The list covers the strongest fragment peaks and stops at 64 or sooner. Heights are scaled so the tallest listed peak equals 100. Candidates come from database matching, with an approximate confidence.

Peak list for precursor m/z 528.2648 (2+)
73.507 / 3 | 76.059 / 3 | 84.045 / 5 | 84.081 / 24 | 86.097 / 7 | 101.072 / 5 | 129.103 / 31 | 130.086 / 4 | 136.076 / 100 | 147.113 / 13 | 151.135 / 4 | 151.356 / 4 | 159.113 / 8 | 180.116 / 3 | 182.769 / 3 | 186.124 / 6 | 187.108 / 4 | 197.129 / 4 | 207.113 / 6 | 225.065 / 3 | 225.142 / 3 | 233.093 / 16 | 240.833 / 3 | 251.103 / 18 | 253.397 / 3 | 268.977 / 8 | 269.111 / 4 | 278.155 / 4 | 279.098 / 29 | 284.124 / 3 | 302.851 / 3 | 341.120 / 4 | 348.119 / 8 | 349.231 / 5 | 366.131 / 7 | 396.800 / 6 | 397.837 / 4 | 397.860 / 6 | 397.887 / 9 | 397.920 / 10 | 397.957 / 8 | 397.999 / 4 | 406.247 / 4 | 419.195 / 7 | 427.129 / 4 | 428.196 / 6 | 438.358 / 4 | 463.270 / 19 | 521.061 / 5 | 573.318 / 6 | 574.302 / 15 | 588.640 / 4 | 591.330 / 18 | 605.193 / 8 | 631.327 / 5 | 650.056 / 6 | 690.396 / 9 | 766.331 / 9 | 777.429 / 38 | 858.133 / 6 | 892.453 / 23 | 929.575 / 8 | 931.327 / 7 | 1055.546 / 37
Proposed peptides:
  YDSVQGKMK (99%)
Modified residues: none
Formula: C45H74N12O15S
Explained intensity: 60%
Observed mass: 1054.515 Da
Residues the ladder does not order: none
Identified fragments: imm(Q-NH3) = 84.05, imm(K-NH3) = 84.08, imm(Q) = 101.07, y1-H2O = 129.10, y1-NH3 = 130.09, imm(Y) = 136.08, y1 = 147.11, int. SV-CO = 159.11, int. GK = 186.12, int. SV = 187.11, a2 = 251.10, y2 = 278.16, b2 = 279.10, b3-H2O = 348.12, b3 = 366.13, y3 = 406.25, y4 = 463.27, y5-NH3 = 574.30, y5 = 591.33, y6 = 690.40, y7 = 777.43, y8 = 892.45

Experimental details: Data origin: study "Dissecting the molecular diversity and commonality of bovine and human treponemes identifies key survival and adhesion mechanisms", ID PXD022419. Recorded for this sample: organism: Treponema phagedenis; material: cell pellet. Proteins were subjected to digestion with trypsin. These spectra were measured on Q Exactive.